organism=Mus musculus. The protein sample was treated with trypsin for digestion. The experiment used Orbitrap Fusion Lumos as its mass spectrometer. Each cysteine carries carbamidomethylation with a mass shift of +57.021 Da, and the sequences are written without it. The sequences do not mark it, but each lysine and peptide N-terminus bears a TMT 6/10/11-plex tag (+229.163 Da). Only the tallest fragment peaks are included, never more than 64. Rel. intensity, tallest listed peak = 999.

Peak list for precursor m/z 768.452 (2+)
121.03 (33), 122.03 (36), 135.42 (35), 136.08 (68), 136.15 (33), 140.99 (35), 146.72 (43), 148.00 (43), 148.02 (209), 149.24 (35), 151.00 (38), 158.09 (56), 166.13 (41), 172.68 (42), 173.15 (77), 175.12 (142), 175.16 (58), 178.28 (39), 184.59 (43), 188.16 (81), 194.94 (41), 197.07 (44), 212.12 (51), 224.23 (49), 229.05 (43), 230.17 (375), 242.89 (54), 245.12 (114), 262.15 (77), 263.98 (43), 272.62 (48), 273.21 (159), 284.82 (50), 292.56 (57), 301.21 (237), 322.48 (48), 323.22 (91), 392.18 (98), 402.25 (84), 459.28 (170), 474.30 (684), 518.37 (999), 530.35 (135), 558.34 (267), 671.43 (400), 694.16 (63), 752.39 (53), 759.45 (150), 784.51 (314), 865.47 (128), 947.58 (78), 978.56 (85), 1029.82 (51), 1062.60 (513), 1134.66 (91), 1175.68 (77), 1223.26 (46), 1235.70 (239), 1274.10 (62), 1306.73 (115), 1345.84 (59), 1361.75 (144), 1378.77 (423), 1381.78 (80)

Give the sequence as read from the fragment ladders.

The uncharged mass of the precursor at m/z 768.452 (2+) is 1534.889 Da.

With water plus a proton (19.018) as the starting point, the y ladder from the C-terminus reads:
y1 175.12: +156.10 = R
y2 262.15: +87.03 = S
y4 474.30: +212.15 = possibly L/I + V
y6 752.39: +278.09 = possibly D + Y, or F + M, or M + M(+15.99)
y7 865.47: +113.08 = L/I
y8 978.56: +113.09 = L/I
y? 1134.66: +156.10 = possibly R, or G + V
y? 1235.70: +101.04 = T
Remainder from the last y ion to MH+: 300.20 = A with the terminal +229.16

b series read N-terminus first; origin at a proton (1.007):
b1 301.21: +300.20 = A with the terminal +229.16
b2 402.25: +101.04 = T
b3 459.28: +57.03 = G
b4 558.34: +99.06 = V
b5 671.43: +113.09 = L/I
b6 784.51: +113.08 = L/I
b7 947.58: +163.07 = Y
b8 1062.60: +115.02 = D
b9 1175.68: +113.08 = L/I
The last b ion falls 342.21 short of MH+ minus water, which corresponds to a gap that this step does not resolve

Joining the ladders at b 1175.68 and y 262.15: 99.07 = V

The matched peptide reads ATGVLLYDLVSR and has a calculated mass of 1534.892 Da. The masses do not tell L from I, so that choice is not read from the ladders.

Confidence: very strong
Fragment annotation: {"y1": 175.12, "y2": 262.15, "y4": 474.30, "y6": 752.39, "y7": 865.47, "y8": 978.56, "y10": 1134.66, "y11": 1235.70, "b1": 301.21, "b2": 402.25, "b3": 459.28, "b4": 558.34, "b5": 671.43, "b6": 784.51, "b7": 947.58, "b8": 1062.60, "b9": 1175.68, "y1-NH3": 158.09, "y2-NH3": 245.12, "a1": 273.21, "a4": 530.35, "parent-H2O++": 759.45, "LYD internal": 392.18, "imm(Y)": 136.08, "cleaved tag": 230.17}